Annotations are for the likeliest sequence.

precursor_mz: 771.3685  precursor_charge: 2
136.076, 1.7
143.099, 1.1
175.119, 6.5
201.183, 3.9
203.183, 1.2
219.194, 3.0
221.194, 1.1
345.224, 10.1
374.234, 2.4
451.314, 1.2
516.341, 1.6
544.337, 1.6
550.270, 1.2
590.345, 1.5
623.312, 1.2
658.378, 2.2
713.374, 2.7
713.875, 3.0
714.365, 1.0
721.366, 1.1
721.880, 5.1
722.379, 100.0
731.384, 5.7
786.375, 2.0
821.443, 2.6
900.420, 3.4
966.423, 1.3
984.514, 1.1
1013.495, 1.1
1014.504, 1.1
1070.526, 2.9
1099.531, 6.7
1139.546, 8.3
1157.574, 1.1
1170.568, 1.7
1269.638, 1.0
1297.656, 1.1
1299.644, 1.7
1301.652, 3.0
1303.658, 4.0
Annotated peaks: 722.379 = prec-H3PO4^2+; 345.224 = y3; 1099.531 = b7-H3PO4; 175.119 = y1; 900.420 = y7; 1070.526 = y9; 821.443 = b5-H3PO4; 658.378 = b4-H3PO4; 786.375 = y6; 1170.568 = b8-H3PO4; 136.076 = Y immonium; 544.337 = b3-H3PO4; 623.312 = y5; 1014.504 = y8 iso1; 1013.495 = y8; 984.514 = b6-H3PO4; 1269.638 = b9-H3PO4
Putative peptide: [+304.2054]-S[+79.9663]GINYYDAVR (near certain, 99%)
Monoisotopic mass: 1540.7230 Da; Share of listed intensity explained: 72%; Order taken from the database: Y6-D7, A8-V9

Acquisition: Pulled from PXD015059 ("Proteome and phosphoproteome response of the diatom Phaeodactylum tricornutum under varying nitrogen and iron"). Species: Phaeodactylum tricornutum. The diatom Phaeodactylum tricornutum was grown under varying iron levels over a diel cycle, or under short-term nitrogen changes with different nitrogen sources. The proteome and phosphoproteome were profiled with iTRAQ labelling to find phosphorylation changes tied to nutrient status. Recorded for this sample: material: cells; fraction: fraction 1. The instrument used was LTQ Orbitrap Velos.